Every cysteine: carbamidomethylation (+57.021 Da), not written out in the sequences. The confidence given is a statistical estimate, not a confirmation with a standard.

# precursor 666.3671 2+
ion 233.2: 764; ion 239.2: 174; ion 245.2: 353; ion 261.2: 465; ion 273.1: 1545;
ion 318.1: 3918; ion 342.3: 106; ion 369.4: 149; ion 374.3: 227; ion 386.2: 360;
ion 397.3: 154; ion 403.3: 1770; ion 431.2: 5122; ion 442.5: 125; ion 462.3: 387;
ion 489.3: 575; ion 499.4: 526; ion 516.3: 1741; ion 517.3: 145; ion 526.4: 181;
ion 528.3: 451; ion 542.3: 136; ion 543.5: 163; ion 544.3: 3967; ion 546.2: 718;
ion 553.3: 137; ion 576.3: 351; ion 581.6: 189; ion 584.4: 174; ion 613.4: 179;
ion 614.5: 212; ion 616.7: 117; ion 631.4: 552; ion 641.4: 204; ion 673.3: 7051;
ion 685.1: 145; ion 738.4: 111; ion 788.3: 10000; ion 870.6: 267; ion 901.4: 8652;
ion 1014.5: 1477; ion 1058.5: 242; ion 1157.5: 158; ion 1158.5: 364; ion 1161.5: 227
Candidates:
  GLFIIDPNGMVR 99%
Modified residues: none
Calculated mass: 1330.7067 Da
Precursor mass error: +9.7 ppm
Matched intensity: 84%
Backbone bonds with an ion: 9 of 11
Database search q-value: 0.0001
Precursor neutral mass: 1330.720 Da
Ions assigned:
318.1 b(3)
403.3 a(4)
431.2 b(4)
462.3 y(4)
516.3 a(5)
544.3 b(5)
576.3 y(5)
631.4 a(6)
641.4 b(6)-H2O
673.3 y(6)
738.4 b(7)-H2O
788.3 y(7)
870.6 b(8)
901.4 y(8)
1014.5 y(9)
1058.5 b(10)
1157.5 b(11)
1161.5 y(10)

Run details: Species of origin: Leishmania donovani. Sample conditions: strain: HU3; material: promastigote cells; time: mid-logarithmic growth phase; medium: RPMI with 10% fetal bovine serum and hemin. Protein digestion was performed with trypsin. The experiment used LTQ Orbitrap Velos as its mass spectrometer. Fragment masses are of low resolution, good to about 0.5 m/z.